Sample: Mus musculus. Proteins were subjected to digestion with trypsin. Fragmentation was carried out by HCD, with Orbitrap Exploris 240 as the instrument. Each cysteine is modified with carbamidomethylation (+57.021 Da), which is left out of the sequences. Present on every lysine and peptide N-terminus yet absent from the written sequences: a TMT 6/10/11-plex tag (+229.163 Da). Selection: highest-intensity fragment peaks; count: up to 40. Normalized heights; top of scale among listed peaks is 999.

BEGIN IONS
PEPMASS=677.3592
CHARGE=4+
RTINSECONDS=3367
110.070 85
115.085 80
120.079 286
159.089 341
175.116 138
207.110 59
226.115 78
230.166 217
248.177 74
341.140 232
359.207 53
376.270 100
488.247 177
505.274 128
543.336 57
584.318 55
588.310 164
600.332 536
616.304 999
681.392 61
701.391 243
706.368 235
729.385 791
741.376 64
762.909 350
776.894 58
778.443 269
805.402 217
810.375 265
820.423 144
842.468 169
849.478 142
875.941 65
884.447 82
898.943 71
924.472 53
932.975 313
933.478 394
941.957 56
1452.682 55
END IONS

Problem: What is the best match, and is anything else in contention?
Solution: EEQLIPQDIPDGHRAPPPLAQR - 0.99

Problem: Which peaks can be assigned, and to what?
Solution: y1 = 175.116, y6 = 681.392, y7 = 778.443, y8 = 849.478, y11²⁺ = 600.332, y13²⁺ = 706.368, y14²⁺ = 762.909, y15²⁺ = 820.423, y16²⁺ = 884.447, y17²⁺ = 932.975, b1 = 359.207, b2 = 488.247, b3 = 616.304, b4 = 729.385, b5 = 842.468, y16-NH3²⁺ = 875.941, a3 = 588.310, a4 = 701.391, int PQ = 226.115, int PQD = 341.140, imm H = 110.070, whole tag = 230.166, y17²⁺ isotope = 933.478

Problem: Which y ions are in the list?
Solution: y1, y6, y7, y8, y11, y13, y14, y15, y16 and y17.